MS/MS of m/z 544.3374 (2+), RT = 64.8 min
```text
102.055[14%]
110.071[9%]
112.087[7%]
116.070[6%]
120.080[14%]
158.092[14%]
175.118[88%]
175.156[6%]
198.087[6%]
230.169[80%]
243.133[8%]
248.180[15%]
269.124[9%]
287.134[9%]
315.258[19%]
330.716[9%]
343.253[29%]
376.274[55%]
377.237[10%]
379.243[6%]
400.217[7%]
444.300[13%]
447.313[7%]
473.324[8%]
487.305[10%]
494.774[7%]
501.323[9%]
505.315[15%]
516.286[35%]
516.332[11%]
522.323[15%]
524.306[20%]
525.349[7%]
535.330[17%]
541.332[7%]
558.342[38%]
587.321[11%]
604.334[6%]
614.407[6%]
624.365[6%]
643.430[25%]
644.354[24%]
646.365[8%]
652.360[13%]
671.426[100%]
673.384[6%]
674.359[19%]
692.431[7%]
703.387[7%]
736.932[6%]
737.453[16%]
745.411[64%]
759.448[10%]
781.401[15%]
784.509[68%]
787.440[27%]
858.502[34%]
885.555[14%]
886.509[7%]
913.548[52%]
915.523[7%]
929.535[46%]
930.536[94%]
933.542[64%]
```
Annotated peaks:
- y1 +R, 175.12
- y7, 745.41
- b1 +[TMT6plex]-L, 343.25
- b2 +T, 444.30
- b3 +G, 501.32
- b4 +G, 558.34
- b5 +L, 671.43
- b6 +L, 784.51
- b7 +E, 913.55
- y1-NH3, 158.09
- y2-NH3, 287.13
- y3-NH3, 400.22
- a1, 315.26
- a3, 473.32
- a5, 643.43
- a7, 885.56
- precursor-H2O 2+, 535.33
- E immonium, 102.06
- R-NH3 immonium, 112.09
- intact tag, 230.17
Proposed sequence: [TMT6plex]-LTGGLLER [firm]
Modifications: a TMT 6/10/11-plex tag on the N-terminus; Theoretical neutral mass: 1086.6600 Da; Precursor error: +0.2 ppm; Matched intensity: 48%; Bonds covered: 7 of 7; Protein match: Ankyrin 3 (ANK3, A0ABI7YPN3); Position in protein: 4331-4338; Observed mass: 1086.660 Da; Order not fixed by the main ion series: none

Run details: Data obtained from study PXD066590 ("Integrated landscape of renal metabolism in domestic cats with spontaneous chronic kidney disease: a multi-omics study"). Taxonomy: Felis catus. Digestion of the proteins employed trypsin. For these measurements the instrument was Orbitrap Fusion Lumos.